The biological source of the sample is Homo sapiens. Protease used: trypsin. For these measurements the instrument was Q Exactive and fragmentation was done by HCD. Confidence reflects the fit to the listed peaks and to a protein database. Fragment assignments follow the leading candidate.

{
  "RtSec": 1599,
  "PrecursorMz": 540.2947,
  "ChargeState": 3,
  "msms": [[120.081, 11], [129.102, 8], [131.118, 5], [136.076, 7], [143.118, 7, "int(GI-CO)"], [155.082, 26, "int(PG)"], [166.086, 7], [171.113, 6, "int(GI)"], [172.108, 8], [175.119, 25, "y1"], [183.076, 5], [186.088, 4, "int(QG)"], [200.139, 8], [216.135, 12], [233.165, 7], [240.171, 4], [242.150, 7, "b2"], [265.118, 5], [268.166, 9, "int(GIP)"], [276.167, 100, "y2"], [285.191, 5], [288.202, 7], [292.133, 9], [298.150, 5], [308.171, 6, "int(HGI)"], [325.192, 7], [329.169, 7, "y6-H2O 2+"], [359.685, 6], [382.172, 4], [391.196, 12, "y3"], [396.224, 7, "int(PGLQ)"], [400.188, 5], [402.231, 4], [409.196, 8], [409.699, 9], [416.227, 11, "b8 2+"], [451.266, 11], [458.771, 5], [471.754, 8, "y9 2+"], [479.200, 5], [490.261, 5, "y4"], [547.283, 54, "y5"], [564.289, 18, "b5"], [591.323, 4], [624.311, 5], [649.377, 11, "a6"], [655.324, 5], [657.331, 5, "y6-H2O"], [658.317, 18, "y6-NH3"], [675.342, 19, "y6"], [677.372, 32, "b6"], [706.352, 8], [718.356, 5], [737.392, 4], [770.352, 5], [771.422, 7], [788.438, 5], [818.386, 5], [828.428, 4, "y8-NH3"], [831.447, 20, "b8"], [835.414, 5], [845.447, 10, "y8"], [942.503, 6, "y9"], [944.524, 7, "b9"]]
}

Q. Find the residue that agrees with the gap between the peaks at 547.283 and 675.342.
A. Delta = 128.059; match: glutamine (Q) (residue mass 128.059).

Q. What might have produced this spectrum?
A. LQQHGIPGLQGVDTR
Confidence in the match: 0.99

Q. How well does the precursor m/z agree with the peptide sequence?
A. The error is +2.2 ppm, given a calculated m/z of 540.2935.